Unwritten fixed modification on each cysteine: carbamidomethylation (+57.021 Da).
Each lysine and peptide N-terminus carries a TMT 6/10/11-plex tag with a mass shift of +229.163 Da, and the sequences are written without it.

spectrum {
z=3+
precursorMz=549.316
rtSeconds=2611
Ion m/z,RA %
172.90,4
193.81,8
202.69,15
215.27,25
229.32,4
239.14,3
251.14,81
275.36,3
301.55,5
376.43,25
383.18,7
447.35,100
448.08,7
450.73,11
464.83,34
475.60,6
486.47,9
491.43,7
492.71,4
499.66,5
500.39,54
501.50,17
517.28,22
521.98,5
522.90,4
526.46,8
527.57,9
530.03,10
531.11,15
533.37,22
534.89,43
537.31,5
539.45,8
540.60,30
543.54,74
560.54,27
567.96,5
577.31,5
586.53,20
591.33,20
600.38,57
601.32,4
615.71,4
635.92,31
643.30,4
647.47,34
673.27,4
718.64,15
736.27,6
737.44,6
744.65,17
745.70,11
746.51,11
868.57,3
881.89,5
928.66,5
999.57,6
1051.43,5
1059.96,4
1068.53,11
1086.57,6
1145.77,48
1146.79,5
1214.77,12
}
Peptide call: RN(deam)TYYASIAK - 99%
Mods: deamidation on N2
Elemental formula: C69[13C]8H122N16[15N]2O21
Calculated monoisotopic mass: 1644.9241 Da
Explained intensity: 61%
Backbone bonds with an ion: 7 of 9
From protein: Medium-chain specific acyl-CoA dehydrogenase, mitochondrial (Acadm, P45952)
Position in protein: 349-358
Protein's organism: Mus musculus
Explained peaks:
- 193.81: b1^2+
- 251.14: b2^2+
- 376.43: y1
- 447.35: y2
- 464.83: b5^2+
- 491.43: b6-H2O^2+
- 500.39: b6^2+
- 534.89: b7-H2O^2+
- 543.54: p-H2O^3+
- 560.54: y3
- 600.38: b8^2+
- 635.92: b9^2+
- 647.47: y4
- 718.64: y5
- 928.66: b5
- 999.57: b6
- 1086.57: b7
- 1145.77: y8
- 1146.79: y8 M+1

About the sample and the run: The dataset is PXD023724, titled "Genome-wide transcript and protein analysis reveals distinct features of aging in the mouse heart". The sample derives from Mus musculus. Sample conditions: strain: Diversity Outbred; material: heart; mixed in run: 10 mice of ages 6, 12 and 18 months, both sexes. The proteins had been digested by trypsin. Fragmentation: CID; instrument: Orbitrap Fusion. Fragment m/z values are accurate only to about 0.5.